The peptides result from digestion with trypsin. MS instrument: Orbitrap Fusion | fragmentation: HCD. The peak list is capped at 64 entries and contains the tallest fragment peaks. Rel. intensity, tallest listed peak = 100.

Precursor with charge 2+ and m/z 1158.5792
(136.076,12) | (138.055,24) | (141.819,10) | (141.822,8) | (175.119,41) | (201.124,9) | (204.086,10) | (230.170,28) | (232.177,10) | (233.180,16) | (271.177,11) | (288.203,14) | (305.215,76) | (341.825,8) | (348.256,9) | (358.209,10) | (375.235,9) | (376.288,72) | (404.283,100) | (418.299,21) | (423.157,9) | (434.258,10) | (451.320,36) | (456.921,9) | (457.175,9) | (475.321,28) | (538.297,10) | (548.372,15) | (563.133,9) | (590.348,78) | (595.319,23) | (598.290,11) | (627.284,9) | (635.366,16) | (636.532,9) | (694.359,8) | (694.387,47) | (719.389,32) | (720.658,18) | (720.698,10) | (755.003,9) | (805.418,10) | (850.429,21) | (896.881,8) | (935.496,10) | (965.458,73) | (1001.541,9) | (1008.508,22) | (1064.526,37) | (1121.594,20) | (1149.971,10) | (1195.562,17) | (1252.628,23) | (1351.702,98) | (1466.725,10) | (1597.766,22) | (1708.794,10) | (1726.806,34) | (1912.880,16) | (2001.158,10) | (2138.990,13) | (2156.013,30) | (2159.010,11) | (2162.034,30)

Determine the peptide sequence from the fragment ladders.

The precursor, m/z 1158.5792 with charge state 2+, has neutral mass 2315.144 Da.

y ions read from the C-terminal end; the starting point is water plus a proton (19.018):
y1 175.119: +156.101 = R
y2 288.203: +113.084 = L/I
y3 375.235: +87.032 = S
y4 538.297: +163.062 = Y
y5 595.319: +57.022 = G
y6 694.387: +99.068 = V
y? 1008.508: +314.121 = a gap that could be Q + W
y? 1121.594: +113.086 = L/I
y? 1252.628: +131.034 = M
y? 1351.702: +99.074 = V
y? 1466.725: +115.023 = D
y? 1597.766: +131.041 = M
y? 1726.806: +129.040 = E
y? 1912.880: +186.074 = a gap that could be W, or A + D, or E + G
Step from the last y ion to MH+: 403.27 = V with the terminal +304.21

b-ion series, N-terminus onward, starting at 1.007 (a proton):
b1 404.283: +403.276 = V with the terminal +304.21
b2 475.321: +71.038 = A
b3 590.348: +115.027 = D
b4 719.389: +129.041 = E
b5 850.429: +131.040 = M
b6 965.458: +115.029 = D
b7 1064.526: +99.068 = V
b8 1195.562: +131.036 = M

These steps get as far as [TMTpro]-VADEMDVML[gap 314.121]VGYSLR, leaving the gaps open. Mass does not tell L from I, so L stands for either.

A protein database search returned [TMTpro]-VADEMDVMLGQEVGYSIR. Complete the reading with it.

- GQE: calculated 314.123, observed 314.121
Calculated mass 2315.146 Da; observed 2315.144 Da.

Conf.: 99%
Marked peaks: 136.076 (immonium Y); 175.119 (y1); 201.124 (internal SI); 271.177 (y2-NH3); 288.203 (y2); 305.215 (intact tag); 358.209 (y3-NH3); 375.235 (y3); 376.288 (a1); 404.283 (b1); 475.321 (b2); 538.297 (y4); 590.348 (b3); 595.319 (y5); 694.387 (y6); 719.389 (b4); 805.418 (y7-H2O); 850.429 (b5); 965.458 (b6); 1008.508 (y9); 1064.526 (b7); 1121.594 (y10); 1195.562 (b8); 1252.628 (y11); 1351.702 (y12); 1466.725 (y13); 1597.766 (y14); 1708.794 (y15-H2O); 1726.806 (y15); 1912.880 (y17)